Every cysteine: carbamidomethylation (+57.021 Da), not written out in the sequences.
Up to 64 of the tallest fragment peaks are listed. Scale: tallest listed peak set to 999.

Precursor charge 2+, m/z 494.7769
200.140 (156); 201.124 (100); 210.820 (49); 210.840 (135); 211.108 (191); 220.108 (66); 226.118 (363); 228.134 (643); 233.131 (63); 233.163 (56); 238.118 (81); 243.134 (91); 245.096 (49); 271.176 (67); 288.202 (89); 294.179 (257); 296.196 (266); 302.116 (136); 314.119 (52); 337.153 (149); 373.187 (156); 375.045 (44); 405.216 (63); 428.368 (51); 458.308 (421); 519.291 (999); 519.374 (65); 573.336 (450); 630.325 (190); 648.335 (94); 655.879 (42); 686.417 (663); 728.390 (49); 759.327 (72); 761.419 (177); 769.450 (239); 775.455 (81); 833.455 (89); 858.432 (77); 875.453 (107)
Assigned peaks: [(200.14, "a2"), (211.11, "b2-NH3"), (226.12, "int. PQ"), (228.13, "b2"), (243.13, "int. IE"), (294.18, "y2"), (373.19, "int. PQF"), (405.22, "y3-NH3"), (519.29, "y4"), (630.33, "y5-H2O"), (648.34, "y5"), (761.42, "y6"), (858.43, "y7-NH3"), (875.45, "y7")]
Matches:
#1 LNIEPQFK [98%]
Elemental formula: C46H73N11O13
Calculated monoisotopic mass: 987.5389 Da
Error: +0.3 ppm
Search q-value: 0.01
Source protein: Acetylglutamate kinase (argB, A0ABT6F1F9)
Precursor neutral mass: 987.539 Da

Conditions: Species listed for the study: Synechococcus sp. and Picosynechococcus sp. PCC 7002. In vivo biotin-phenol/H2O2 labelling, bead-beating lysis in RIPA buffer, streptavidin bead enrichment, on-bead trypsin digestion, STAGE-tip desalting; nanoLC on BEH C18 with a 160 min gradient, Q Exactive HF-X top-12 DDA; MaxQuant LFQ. Conditions of this sample: strain: PCC 7002; material: cells; medium: A+ medium, 37 °C, continuous light; treatment: biotin-phenol 2.5 mM 30 min then H2O2 10 mM 1 min (APEX2 labelling); extract: streptavidin enrichment of biotinylated proteins, on-bead trypsin digest. The digesting enzyme was trypsin. Spectra were acquired on Q Exactive HF-X. Where isotope peaks gave a fragment's charge, it was converted to its singly charged m/z.